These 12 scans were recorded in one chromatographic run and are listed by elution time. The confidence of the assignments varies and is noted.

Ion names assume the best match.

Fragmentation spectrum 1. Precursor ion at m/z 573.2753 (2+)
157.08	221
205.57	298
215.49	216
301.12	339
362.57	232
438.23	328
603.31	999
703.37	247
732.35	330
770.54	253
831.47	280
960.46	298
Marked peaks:
ion	m/z
y5	603.31
y6	732.35
y8	960.46
b3	301.12
Candidate peptides:
1. ANDIEPETTR | probable, 90%
Elemental formula: C46H76N14O20 | Intensity explained: 49% | Species: Eubacterium maltosivorans

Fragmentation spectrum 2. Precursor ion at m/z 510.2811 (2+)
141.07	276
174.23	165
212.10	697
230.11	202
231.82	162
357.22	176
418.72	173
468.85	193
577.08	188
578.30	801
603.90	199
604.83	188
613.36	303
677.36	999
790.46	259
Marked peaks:
ion	m/z
y5	578.30
y6	677.36
y7	790.46
b3	230.11
y6-CH4SO	613.36
b2-H2O	141.07
b3-H2O	212.10
Candidate peptides:
1. GTAIVGNM[Oxidation]LK | probable, 90%
Elemental formula: C43H78N12O14S | Intensity explained: 71% | Species: Eubacterium maltosivorans

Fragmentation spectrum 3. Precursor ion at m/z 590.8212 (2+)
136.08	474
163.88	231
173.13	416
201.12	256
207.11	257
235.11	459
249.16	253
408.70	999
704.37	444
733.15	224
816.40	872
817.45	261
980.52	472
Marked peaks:
ion	m/z
y6	704.37
y7	817.45
y8	980.52
b2	201.12
a2	173.13
immonium Y	136.08
Candidate peptides:
1. SIYLNVNTTR | probable, 90%
Elemental formula: C51H85N15O17 | Intensity explained: 41% | Species: Eubacterium maltosivorans

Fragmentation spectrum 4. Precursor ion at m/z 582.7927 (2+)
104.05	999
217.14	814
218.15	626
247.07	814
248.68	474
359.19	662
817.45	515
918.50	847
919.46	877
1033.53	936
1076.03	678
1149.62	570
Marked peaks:
ion	m/z
y2	218.15
y7	817.45
y8	918.50
y9	1033.53
b2	247.07
immonium M	104.05
Candidate peptides:
1. MDTMNQIIAK | probable, 90%
Elemental formula: C48H85N13O16S2 | Intensity explained: 54% | Species: Eubacterium maltosivorans

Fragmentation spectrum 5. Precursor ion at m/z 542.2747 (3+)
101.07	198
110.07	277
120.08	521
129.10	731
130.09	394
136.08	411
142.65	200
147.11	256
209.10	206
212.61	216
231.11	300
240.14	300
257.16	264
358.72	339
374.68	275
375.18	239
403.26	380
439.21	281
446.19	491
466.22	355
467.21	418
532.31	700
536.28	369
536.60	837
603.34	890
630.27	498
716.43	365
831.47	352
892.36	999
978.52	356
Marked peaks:
ion	m/z
y1	147.11
y3	403.26
y4	532.31
y5	603.34
y6	716.43
y6^2	358.72
y8	978.52
y1-H2O	129.10
y1-NH3	130.09
b4-H2O	466.22
b5-NH3	630.27
b7-NH3	892.36
b7-H2O^2	446.19
a1	101.07
precursor-H2O^3	536.28
precursor-NH3^3	536.60
internal AH	209.10
immonium H	110.07
immonium F	120.08
immonium Y	136.08
Candidate peptides:
1. QFAHYFDLAEKQK | secure, 99%
Elemental formula: C76H109N19O21 | Intensity explained: 77% | Species: Eubacterium maltosivorans

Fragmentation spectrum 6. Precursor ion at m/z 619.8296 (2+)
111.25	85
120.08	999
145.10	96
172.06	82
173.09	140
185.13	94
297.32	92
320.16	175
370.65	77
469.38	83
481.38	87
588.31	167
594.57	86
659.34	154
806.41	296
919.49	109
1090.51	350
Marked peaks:
ion	m/z
y6	588.31
y7	659.34
y8	806.41
y9	919.49
b2	173.09
b3	320.16
a2	145.10
immonium F	120.08
Candidate peptides:
1. TAFLFAGQGAQK | probable, 90%
Elemental formula: C57H87N15O16 | Intensity explained: 67% | Species: Eubacterium maltosivorans

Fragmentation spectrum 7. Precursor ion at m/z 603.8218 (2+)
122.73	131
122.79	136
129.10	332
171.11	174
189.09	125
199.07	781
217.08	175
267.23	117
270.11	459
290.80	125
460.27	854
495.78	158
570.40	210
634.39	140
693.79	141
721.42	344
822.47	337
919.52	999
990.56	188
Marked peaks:
ion	m/z
y6	634.39
y7	721.42
y8	822.47
y9	919.52
y9^2	460.27
y10	990.56
y10^2	495.78
b2	217.08
y1-H2O	129.10
b2-H2O	199.07
b3-H2O	270.11
a2	189.09
internal GL	171.11
Candidate peptides:
1. DTAPTSGLGFIK | probable, 90%
Elemental formula: C54H87N13O18 | Intensity explained: 85% | Species: Eubacterium maltosivorans

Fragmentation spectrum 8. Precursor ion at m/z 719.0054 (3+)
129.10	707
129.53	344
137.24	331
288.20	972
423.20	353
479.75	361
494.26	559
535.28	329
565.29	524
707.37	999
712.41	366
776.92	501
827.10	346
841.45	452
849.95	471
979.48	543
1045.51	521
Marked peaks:
ion	m/z
y4	494.26
y5	565.29
y9	979.48
b7	712.41
b8	841.45
b10	1045.51
y1-H2O	129.10
Candidate peptides:
1. KAINDGLEM[Oxidation]GMDDAIAFEAK | favoured, 80%
2. KAINDGLEMGM[Oxidation]DDAIAFEAK | outside chance, 10%
Species: Eubacterium maltosivorans

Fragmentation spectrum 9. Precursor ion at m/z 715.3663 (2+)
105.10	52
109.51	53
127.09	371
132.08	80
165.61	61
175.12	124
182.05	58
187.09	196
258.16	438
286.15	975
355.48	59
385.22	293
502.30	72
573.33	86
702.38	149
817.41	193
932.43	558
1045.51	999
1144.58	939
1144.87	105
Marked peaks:
ion	m/z
y1	175.12
y4	502.30
y5	573.33
y6	702.38
y7	817.41
y8	932.43
y9	1045.51
y10	1144.58
b2	286.15
b3	385.22
a2	258.16
Candidate peptides:
1. VWVIDDEAVIDR | secure, 99%
Elemental formula: C64H100N16O21 | Intensity explained: 82% | Species: Eubacterium maltosivorans

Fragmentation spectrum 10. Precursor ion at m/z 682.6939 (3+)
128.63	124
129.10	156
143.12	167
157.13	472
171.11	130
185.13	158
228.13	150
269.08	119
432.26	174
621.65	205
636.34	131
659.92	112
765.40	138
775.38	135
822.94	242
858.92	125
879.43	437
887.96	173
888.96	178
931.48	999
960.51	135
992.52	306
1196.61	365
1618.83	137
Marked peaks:
ion	m/z
y4	432.26
y9	960.51
y16^2	887.96
y17^2	931.48
b2	185.13
b12^2	636.34
y16-NH3^2	879.43
a2	157.13
internal IG-CO	143.12
internal IG	171.11
Candidate peptides:
1. ALSMDADRIIGKVEDSGIR | probable, 90%
Elemental formula: C85H148N26O30S | Intensity explained: 54% | Species: Eubacterium maltosivorans

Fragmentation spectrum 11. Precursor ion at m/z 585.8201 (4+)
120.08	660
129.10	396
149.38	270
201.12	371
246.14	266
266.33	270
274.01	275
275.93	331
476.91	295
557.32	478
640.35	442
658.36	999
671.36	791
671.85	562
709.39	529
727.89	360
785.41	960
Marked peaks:
ion	m/z
y6	709.39
y11^2	671.36
y12^2	727.89
y13^2	785.41
b5	557.32
b6	658.36
y1-H2O	129.10
b2-NH3^2	120.08
b6-H2O	640.35
Candidate peptides:
1. VRPFGTIDLFEDKLYIQTGK | probable, 90%
Elemental formula: C109H170N26O31 | Intensity explained: 68% | Species: Eubacterium maltosivorans

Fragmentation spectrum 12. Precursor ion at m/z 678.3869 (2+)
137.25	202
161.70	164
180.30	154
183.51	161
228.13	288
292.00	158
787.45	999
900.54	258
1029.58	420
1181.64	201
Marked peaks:
ion	m/z
y7	787.45
y8	900.54
y9	1029.58
b3	228.13
Candidate peptides:
1. GGLVEIPMGLTLR | probable, 90%
Elemental formula: C60H106N16O17S | Intensity explained: 65% | Species: Eubacterium maltosivorans

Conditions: organism=Eubacterium maltosivorans. Eubacterium maltosivorans, a human gut bacterium, was grown on different quaternary amines (carnitine, choline, betaine) and a further condition to identify proteins such as trimethylamine methyltransferases and bacterial microcompartment proteins involved in their degradation. Each condition was done in two biological replicates and analysed by shotgun proteomics. Recorded for this sample: material: cells; medium: basal medium with 2.5 g/L peptone and 2.5 g/L yeast extract; time: late exponential phase. Proteins were proteolysed with trypsin. MS instrument: Orbitrap Exploris 480 | fragmentation: HCD.